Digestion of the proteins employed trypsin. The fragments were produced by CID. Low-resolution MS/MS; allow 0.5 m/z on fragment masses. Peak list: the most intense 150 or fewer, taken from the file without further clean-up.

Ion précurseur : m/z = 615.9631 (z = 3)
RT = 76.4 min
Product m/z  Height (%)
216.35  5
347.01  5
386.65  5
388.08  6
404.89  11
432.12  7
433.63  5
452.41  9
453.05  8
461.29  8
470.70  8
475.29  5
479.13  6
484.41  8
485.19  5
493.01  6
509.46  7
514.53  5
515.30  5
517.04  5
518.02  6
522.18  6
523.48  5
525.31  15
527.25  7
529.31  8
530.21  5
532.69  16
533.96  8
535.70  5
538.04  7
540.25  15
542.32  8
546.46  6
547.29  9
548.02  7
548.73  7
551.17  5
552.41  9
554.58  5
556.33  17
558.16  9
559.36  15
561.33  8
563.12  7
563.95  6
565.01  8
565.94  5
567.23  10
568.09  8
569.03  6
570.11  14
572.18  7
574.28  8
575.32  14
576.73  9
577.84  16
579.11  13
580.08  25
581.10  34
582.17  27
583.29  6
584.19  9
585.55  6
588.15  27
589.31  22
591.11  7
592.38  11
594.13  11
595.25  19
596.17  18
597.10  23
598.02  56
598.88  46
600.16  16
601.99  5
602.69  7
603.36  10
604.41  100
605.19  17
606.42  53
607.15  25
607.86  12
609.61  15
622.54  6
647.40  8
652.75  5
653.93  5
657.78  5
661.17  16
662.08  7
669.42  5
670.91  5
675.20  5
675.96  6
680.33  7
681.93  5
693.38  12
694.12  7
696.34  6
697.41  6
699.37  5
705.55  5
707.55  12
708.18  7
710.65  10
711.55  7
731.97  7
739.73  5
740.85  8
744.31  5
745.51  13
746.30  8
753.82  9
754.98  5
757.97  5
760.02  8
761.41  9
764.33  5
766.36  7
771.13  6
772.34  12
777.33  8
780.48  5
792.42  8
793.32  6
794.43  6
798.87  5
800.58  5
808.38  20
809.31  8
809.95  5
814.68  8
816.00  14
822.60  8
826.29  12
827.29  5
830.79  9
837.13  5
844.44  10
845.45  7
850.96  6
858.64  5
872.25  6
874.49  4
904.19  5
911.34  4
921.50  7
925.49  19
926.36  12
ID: VEGPAAWDVLDNFEQR
How sure: 90%
Other candidates: none
Elemental formula: C82H120N22O27 | Calculated mass: 1844.8693 Da | Error: -1.0 ppm | Intensity explained: 8% | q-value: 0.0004 | Order taken from the database: V1-A6, W7-D8, N12-R16
Labelled peaks:
808.38 → y6
925.49 → b9
525.31 → b6
693.38 → y5
926.36 → b9 13C
826.29 → b8
404.89 → y6++ or b8-H2O++
561.33 → y4-H2O
809.31 → y6 13C
921.50 → y7
827.29 → b8 13C